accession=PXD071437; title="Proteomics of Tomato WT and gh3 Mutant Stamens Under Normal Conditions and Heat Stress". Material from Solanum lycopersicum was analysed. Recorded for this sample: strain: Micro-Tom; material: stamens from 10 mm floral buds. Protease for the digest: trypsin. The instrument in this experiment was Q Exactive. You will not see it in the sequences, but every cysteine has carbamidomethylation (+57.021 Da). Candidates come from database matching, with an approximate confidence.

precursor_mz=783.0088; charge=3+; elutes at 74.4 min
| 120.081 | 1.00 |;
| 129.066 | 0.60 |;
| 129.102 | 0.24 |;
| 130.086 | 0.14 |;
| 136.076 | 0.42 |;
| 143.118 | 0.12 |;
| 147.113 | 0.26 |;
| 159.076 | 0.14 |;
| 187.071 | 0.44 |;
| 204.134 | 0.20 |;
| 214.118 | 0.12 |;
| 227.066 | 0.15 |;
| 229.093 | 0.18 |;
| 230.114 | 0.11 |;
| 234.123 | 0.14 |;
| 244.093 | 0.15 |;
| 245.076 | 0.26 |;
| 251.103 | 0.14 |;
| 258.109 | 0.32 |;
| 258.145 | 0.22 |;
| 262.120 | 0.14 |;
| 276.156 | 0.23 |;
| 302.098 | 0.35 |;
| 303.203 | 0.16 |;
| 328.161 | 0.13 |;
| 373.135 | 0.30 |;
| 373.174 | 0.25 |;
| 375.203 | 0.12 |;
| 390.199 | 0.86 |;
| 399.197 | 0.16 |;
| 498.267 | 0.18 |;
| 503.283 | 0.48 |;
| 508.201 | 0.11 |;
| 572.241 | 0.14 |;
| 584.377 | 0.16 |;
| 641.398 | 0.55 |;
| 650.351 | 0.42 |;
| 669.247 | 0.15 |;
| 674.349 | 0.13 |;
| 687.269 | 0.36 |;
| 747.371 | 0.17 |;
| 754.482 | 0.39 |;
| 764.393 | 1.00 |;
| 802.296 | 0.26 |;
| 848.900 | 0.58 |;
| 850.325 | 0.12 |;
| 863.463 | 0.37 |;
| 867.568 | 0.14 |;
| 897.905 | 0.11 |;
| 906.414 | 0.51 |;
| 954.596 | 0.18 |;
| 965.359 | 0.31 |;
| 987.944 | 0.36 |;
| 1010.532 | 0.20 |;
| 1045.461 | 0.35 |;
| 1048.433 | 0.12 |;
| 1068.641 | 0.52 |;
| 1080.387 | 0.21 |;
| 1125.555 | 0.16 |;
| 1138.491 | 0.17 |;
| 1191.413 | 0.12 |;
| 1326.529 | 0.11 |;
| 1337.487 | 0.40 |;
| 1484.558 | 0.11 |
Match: AGEDYDGGRDADDFVNFINEK
Conf.: 99%
Other possibilities: none
PTMs: none
Chemical formula: C100H143N27O39
Calculated mass: 2346.0036 Da
Precursor mass error: +0.4 ppm
Matched intensity: 71%
Protein match: protein disulfide-isomerase (LOC101244123, A0A3Q7ENV3)
Location: 229-249
Protein's organism: Solanum lycopersicum
Observed mass: 2346.005 Da
Explained peaks:
120.081	imm. F
129.066	b2
129.102	y1-H2O
130.086	y1-NH3
136.076	imm. Y
147.113	y1
159.076	int(GE-CO)
187.071	int(GE)
214.118	int(VN)
227.066	int(ED-H2O)
230.114	a3
234.123	int(NF-CO)
244.093	int(NE)
245.076	int(ED)
258.109	b3
258.145	y2-H2O
262.120	int(NF)
276.156	y2
302.098	int(GED)
373.135	b4
373.174	y3-NH3
375.203	int(NFI)
390.199	y3
503.283	y4
650.351	y5
669.247	b13²⁺
747.371	y6-NH3
764.393	y6
848.900	y15²⁺
863.463	y7
897.905	y16-NH3²⁺
906.414	y16²⁺
987.944	y17²⁺
1010.532	y8
1045.461	y18²⁺
1125.555	y9
1138.491	y20²⁺
1337.487	b13
1484.558	b14
Likely interfering peptide: AVNNVNSIIGPALVGK, 2+, precursor 783.45. Ions: y2 204.134, y3 303.203, b4 399.197, b5 498.267, y6 584.377, y7 641.398, y8 754.482, y9 867.568, y10 954.596, y11 1068.641